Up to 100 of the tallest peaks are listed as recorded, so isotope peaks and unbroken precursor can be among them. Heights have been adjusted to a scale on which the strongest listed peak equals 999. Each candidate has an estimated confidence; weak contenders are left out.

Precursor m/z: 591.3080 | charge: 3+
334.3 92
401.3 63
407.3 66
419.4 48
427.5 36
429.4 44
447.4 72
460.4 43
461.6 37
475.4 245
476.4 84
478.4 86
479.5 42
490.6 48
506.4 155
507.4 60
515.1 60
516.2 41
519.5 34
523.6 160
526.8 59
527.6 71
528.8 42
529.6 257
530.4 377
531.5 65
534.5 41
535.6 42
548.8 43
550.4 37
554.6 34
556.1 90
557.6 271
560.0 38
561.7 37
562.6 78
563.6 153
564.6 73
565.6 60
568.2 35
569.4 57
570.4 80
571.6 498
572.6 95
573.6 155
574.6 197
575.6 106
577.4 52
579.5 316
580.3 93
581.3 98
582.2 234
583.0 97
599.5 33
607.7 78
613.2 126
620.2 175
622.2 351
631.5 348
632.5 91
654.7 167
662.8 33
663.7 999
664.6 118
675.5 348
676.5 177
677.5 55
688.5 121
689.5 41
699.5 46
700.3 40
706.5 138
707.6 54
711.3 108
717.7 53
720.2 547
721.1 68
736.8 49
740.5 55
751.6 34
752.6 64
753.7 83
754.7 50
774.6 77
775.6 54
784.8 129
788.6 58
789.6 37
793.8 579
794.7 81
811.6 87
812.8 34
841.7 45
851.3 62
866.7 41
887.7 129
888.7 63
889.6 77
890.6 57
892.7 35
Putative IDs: {"ADFISLHM[Oxidation]PLTPATNK": "99%"}
Modifications: oxidation on M8 | Formula: C79H126N20O24S | Calculated monoisotopic mass: 1770.8975 Da | Mass error: +2.7 ppm | Bonds covered: 8 of 15 | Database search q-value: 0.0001
Peak identities: 530.4 is y5, 631.5 is y6, 841.7 is y8, 563.6 is y10^2+, 620.2 is y11^2+, 663.7 is y12^2+, 720.2 is y13^2+, 793.8 is y14^2+, 529.6 is y14^3+, 334.3 is b3, 447.4 is b4, 534.5 is b5, 571.6 is b10^2+, 622.2 is b11^2+, 531.5 is y5 iso1, 632.5 is y6 iso1

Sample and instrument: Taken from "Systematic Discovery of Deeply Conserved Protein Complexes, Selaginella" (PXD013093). Sample species: Selaginella moellendorffii. The digesting enzyme was trypsin. Spectra were acquired on Orbitrap Fusion Lumos. Fragment m/z values are accurate only to about 0.5.